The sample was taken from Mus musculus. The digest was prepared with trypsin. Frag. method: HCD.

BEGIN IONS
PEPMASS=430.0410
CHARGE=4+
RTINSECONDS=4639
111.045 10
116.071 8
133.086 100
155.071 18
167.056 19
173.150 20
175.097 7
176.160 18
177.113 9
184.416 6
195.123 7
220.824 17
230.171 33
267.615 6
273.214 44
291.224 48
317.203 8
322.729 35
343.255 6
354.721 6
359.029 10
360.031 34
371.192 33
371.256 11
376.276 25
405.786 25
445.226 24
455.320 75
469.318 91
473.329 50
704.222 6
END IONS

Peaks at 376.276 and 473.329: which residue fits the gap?
The separation is 97.053, consistent with proline (P) at residue mass 97.053.

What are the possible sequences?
{"(+229.16)-K(+229.16)GPPVPPLPK(+229.16)": 0.99}

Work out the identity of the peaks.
{"230.171": "cleaved tag", "322.729": "b2 2+", "371.256": "b3 2+", "376.276": "y1", "455.320": "y2-H2O", "469.318": "b5 2+", "473.329": "y2"}

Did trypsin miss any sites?
Uncut after K1; total 1.

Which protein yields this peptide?
Amphiphysin (Amph, Q7TQF7), residues 299 to 308 (shared; other genes: 1).